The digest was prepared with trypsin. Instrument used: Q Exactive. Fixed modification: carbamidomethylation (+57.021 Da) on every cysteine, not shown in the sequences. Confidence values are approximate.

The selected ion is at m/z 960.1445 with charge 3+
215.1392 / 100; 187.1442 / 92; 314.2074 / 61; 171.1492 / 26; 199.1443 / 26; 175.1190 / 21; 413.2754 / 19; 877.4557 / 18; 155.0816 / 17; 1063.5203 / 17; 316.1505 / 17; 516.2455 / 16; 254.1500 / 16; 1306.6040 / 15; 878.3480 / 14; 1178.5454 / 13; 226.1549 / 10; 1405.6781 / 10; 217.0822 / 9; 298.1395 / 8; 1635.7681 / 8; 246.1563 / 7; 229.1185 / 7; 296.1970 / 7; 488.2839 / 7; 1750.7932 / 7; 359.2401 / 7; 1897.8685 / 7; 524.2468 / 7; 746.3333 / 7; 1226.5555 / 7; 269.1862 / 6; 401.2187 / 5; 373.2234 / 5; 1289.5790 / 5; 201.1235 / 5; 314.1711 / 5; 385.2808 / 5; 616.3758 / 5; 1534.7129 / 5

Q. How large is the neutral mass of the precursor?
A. 2877.412 Da, obtained as 3 × (m/z − 1.00728).

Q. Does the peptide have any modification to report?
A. No, there is none to report.

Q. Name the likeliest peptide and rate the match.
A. TIVVVDTPGVFDTEVQDADTCKEIAR
Confidence: 99%
Runners-up: nothing close

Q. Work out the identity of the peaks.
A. 215.1392 = b2, 187.1442 = a2, 314.2074 = b3, 171.1492 = internal VV-CO, 199.1443 = internal VV, 175.1190 = y1, 413.2754 = b4, 877.4557 = y7, 155.0816 = internal PG, 1063.5203 = y9, 316.1505 = internal VDT, 516.2455 = internal PGVFD, 254.1500 = internal PGV, 1306.6040 = y11, 1178.5454 = y10, 1405.6781 = y12, 217.0822 = internal DT, 298.1395 = internal VDT-H2O, 1635.7681 = y14, 246.1563 = y2, 229.1185 = internal EV, 296.1970 = b3-H2O, 488.2839 = y4, 1750.7932 = y15, 359.2401 = y3, 1897.8685 = y16, 401.2187 = internal PGVF, 1289.5790 = y11-NH3, 201.1235 = internal EV-CO, 314.1711 = internal VVD, 385.2808 = a4, 616.3758 = y5, 1534.7129 = y13

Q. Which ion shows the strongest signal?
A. m/z: 215.1392 | Ion: b2 | Description: the first 2 residues (TI), charge 1+

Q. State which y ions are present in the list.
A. y1, y2, y3, y4, y5, y7, y9, y10, y11, y12, y13, y14, y15 and y16.

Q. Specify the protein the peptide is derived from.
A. AIG1-type G domain-containing protein (F7BTI3), residues 82 to 107 (other genes whose proteins hold it: 1).